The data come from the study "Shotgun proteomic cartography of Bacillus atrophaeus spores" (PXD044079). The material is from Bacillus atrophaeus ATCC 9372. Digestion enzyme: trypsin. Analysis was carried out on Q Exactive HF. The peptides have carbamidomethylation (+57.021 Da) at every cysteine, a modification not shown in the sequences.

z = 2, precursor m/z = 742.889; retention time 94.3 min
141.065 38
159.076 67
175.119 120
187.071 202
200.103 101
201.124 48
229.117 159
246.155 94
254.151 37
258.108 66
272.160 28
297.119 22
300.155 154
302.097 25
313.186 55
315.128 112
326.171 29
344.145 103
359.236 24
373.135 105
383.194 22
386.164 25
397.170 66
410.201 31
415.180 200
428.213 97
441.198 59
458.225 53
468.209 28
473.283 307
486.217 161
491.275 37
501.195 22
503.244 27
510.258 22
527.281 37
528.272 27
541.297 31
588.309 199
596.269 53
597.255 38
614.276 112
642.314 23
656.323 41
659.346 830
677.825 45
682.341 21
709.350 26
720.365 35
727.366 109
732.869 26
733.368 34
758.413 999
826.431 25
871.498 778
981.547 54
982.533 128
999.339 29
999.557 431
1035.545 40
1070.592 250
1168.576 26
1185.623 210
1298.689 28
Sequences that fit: {"ADLDAQLVADNIAR": "very strong"}
Mods: none
Calculated mass: 1483.7631 Da
Share of listed intensity explained: 88%
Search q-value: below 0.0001
Observed mass: 1483.763 Da
Fragment annotation: a2+ (159.08); y1+ (175.12); b2+ (187.07); int(AQ) (200.10); int(DL-CO) (201.12); int(DL) (229.12); y2+ (246.16); a3+ (272.16); b3+ (300.16); int(AQL) (313.19); int(DAQ) (315.13); int(DLD) (344.15); y3+ (359.24); b4-H2O+ (397.17); b4+ (415.18); int(LDAQ) (428.21); a5+ (458.23); b5-H2O+ (468.21); y4+ (473.28); b5+ (486.22); y9-H2O++ (491.28); y10-NH3++ (527.28); y5+ (588.31); b6-H2O+ (596.27); b6-NH3+ (597.26); b6+ (614.28); y6-NH3+ (642.31); y6+ (659.35); b7-H2O+ (709.35); b7+ (727.37); y7+ (758.41); b8+ (826.43); y8+ (871.50); y9-H2O+ (981.55); y9-NH3+ (982.53); y9+ (999.56); y10+ (1070.59); y11+ (1185.62)